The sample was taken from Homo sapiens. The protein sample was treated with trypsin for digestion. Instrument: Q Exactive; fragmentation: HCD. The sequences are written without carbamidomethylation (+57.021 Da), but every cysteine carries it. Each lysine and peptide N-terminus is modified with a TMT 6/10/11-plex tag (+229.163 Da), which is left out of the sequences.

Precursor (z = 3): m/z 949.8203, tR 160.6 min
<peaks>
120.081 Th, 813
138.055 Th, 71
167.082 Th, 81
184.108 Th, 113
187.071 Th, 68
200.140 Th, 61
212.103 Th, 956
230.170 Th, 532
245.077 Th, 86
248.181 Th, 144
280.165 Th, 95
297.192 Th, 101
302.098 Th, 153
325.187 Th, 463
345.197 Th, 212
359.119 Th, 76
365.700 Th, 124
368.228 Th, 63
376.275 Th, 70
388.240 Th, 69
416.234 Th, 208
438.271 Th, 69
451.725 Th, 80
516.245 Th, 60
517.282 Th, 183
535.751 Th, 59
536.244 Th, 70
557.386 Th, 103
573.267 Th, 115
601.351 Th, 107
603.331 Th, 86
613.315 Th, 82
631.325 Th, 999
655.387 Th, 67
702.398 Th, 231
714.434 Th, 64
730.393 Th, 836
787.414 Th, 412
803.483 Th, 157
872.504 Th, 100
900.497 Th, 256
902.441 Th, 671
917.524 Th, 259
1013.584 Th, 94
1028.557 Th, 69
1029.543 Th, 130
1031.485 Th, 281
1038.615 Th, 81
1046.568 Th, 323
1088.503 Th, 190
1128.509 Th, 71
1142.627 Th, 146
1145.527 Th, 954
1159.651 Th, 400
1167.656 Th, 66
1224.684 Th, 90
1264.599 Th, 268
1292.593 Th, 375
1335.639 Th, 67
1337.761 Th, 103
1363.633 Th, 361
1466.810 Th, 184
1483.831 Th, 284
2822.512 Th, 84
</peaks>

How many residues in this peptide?
23 amino acid residues.

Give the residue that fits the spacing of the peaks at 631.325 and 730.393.
The residue mass of valine (V) is 99.068, which matches the gap of 99.068.

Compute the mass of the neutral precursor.
In daltons, 2846.439, from (m/z − 1.00728) × 3.

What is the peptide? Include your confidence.
DATNVGDEGGFAPNILENKEGLE
Confidence: very high, 99%
Lower-ranked matches: none

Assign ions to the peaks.
* 120.081 = imm. F
* 184.108 = PN-CO internal
* 187.071 = EG internal
* 212.103 = PN internal
* 230.170 = cleaved tag
* 245.077 = DE internal
* 302.098 = GDE internal
* 325.187 = PNI internal
* 345.197 = b1
* 359.119 = GDEG internal
* 388.240 = a2
* 416.234 = b2
* 438.271 = PNIL internal
* 517.282 = b3
* 601.351 = ENK internal
* 603.331 = a4
* 613.315 = b4-H2O
* 631.325 = b4
* 702.398 = a5
* 714.434 = LENK internal
* 730.393 = b5
* 787.414 = b6
* 900.497 = y6-H2O
* 902.441 = b7
* 1029.543 = y7-H2O
* 1031.485 = b8
* 1088.503 = b9
* 1128.509 = b10-NH3
* 1142.627 = y8-H2O
* 1145.527 = b10
* 1264.599 = a11
* 1292.593 = b11
* 1335.639 = a12
* 1363.633 = b12
* 1466.810 = y11-H2O

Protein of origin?
Alpha-enolase (ENO1, P06733), residues 203 to 225.